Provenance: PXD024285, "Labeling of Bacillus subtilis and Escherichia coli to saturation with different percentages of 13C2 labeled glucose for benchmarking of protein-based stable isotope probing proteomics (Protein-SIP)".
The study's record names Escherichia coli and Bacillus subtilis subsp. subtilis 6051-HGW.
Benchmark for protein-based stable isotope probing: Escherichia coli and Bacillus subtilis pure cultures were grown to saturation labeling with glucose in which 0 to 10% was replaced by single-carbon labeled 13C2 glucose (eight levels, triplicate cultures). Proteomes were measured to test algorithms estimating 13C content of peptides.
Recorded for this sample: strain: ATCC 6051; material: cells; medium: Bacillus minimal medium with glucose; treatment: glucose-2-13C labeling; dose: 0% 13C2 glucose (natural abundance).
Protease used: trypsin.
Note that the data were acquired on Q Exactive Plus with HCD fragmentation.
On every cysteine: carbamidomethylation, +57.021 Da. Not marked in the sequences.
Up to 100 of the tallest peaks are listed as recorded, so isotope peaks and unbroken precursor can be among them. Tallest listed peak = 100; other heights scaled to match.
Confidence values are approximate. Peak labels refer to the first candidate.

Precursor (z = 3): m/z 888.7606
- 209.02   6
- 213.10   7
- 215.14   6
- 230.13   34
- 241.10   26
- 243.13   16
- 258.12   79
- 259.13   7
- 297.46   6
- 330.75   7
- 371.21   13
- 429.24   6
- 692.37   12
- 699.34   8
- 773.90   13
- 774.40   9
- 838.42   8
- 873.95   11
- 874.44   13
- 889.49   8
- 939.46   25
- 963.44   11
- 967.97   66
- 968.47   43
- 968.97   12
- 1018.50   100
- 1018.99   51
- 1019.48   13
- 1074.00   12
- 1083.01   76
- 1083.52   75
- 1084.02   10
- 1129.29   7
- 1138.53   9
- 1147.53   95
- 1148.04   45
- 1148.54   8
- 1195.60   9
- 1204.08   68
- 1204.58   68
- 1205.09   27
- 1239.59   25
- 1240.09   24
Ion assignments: internal LE-28 (215.14) | a2 (230.13) | internal LE (243.13) | b2 (258.12) | b2+i (259.13) | b3 (371.21) | y13^2 (692.37) | y14^2 (773.90) | y14^2+i (774.40) | y15^2 (838.42) | y16^2 (873.95) | y16^2+i (874.44) | y17^2 (939.46) | y18^2 (967.97) | y18^2+i (968.47) | y18^2+2i (968.97) | y19^2 (1018.50) | y20-18^2 (1074.00) | y20^2 (1083.01) | y20^2+i (1083.52) | y20^2+2i (1084.02) | y21-18^2 (1138.53) | y21^2 (1147.53) | y21^2+i (1148.04) | y21^2+2i (1148.54) | y22^2 (1204.08) | y22^2+i (1204.58) | y22^2+2i (1205.09) | y23^2 (1239.59) | y23^2+i (1240.09)
Plausible peptides: {"WALEETGMAEYAERPIEALSGGQR": 0.90}
Elemental formula: C115H178N32O39S
Error: -1.9 ppm
Explained intensity: 86%
Bonds covered: 11 of 23
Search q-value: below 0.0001
Measured neutral mass: 2663.260 Da
Stretches of unproven order: A12-R24